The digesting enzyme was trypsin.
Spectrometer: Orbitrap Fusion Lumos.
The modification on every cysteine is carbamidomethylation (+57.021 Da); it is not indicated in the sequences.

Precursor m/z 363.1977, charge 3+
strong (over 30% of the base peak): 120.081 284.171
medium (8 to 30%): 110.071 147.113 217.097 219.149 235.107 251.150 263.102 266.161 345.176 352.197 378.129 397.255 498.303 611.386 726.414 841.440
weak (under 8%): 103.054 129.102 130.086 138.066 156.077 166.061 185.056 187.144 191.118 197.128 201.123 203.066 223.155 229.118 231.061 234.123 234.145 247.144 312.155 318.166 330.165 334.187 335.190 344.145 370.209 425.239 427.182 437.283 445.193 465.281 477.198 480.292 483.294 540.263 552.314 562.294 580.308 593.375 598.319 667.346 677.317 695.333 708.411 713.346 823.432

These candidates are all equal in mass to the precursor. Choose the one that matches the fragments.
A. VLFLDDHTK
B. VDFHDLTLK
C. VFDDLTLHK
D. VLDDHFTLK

Answer: C (VFDDLTLHK). Matched fragment ions of the b and y series: 1 for A, 2 for B, 9 for C and 1 for D.

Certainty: 0.99
Peak assignments:
* 120.081 = imm F
* 284.171 = y2
* 110.071 = imm H
* 266.161 = y2-18
* 498.303 = y4
* 841.440 = y7
* 378.129 = internal FDD
* 219.149 = a2
* 251.150 = internal LH
* 726.414 = y6
* 611.386 = y5
* 235.107 = internal FD-28
* 397.255 = y3
* 147.113 = y1
* 263.102 = internal FD
* 352.197 = internal TLH
* 129.102 = y1-18
* 130.086 = y1-17
* 201.123 = internal DL-28
* 445.193 = internal DDLT
* 231.061 = internal DD
* 203.066 = internal DD-28
* 823.432 = y7-18
* 330.165 = internal DLT
* 312.155 = internal DLT-18
* 247.144 = b2
* 223.155 = internal LH-28
* 344.145 = internal DDL
* 465.281 = internal LTLH
* 334.187 = internal TLH-18
* 593.375 = y5-18
* 480.292 = y4-18
* 477.198 = b4
* 229.118 = internal DL